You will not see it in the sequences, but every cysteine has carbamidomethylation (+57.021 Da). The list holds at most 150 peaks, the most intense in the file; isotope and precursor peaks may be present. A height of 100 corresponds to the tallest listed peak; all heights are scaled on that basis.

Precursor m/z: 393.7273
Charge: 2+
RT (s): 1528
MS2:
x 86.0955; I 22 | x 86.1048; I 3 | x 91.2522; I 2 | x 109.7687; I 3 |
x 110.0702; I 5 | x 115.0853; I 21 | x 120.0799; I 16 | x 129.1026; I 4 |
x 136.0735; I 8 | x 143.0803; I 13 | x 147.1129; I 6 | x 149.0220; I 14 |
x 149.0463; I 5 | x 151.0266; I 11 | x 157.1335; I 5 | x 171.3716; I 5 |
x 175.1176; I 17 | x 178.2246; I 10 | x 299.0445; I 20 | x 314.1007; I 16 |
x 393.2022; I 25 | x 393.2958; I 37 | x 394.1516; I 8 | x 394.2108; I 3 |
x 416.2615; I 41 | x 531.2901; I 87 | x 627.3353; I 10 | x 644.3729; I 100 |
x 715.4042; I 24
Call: AALDQLR (0.95)
Formula: C33H59N11O11
Share of listed intensity explained: 62%
Ions assigned:
86.0955 immonium L/I
115.0853 a2+
143.0803 b2+
175.1176 y1+
416.2615 y3+
531.2901 y4+
627.3353 y5-NH3+
644.3729 y5+
715.4042 y6+

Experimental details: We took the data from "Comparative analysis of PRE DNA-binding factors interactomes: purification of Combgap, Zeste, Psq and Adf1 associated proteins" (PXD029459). In terms of species, the sample is from Drosophila melanogaster. Experimental condition: strain: S2 cells; material: nuclear extract; extract: immunoprecipitation eluate. Digestion was done with trypsin. Instrument for these spectra: Orbitrap Fusion Lumos.